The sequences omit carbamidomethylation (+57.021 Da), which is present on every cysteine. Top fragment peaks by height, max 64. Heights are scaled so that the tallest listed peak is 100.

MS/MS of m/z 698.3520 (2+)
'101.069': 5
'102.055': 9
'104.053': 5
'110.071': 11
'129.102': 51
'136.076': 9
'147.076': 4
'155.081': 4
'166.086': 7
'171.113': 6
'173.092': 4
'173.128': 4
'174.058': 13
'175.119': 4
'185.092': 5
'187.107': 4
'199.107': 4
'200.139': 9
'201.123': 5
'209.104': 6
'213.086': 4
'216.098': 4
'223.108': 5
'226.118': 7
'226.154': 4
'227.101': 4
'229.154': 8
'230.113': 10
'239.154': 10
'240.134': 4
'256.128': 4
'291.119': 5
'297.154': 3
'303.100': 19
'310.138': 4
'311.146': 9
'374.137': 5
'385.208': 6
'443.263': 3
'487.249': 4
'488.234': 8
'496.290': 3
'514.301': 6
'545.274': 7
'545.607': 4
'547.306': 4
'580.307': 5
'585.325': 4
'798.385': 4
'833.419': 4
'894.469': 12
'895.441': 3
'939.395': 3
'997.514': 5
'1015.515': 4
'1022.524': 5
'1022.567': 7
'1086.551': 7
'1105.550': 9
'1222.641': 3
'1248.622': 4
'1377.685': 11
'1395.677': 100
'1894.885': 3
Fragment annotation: {"imm. E": 102.055, "imm. M": 104.053, "y1": 166.086, "b1": 174.058, "internal-GGT": 216.098, "y2": 223.108, "internal-AAS": 230.113, "b2": 303.100, "y3": 310.138, "b3": 374.137, "y12++": 547.306, "y6": 580.307, "b8-H2O": 798.385, "y10": 894.469, "b10-H2O": 997.514, "b10": 1015.515, "y11": 1022.567, "b11": 1086.551, "y13": 1222.641}
Assignment: [Acetyl]-MEAKGGTVKAASGF 0.99
Explained intensity: 26%
Cleavages seen: 9 of 13
Observed mass: 1394.689 Da

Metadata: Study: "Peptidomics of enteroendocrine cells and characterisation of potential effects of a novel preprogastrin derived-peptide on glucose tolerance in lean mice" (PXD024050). The sample derives from Mus musculus. No protease digestion was performed before the peptides were measured. The instrument was Q Exactive.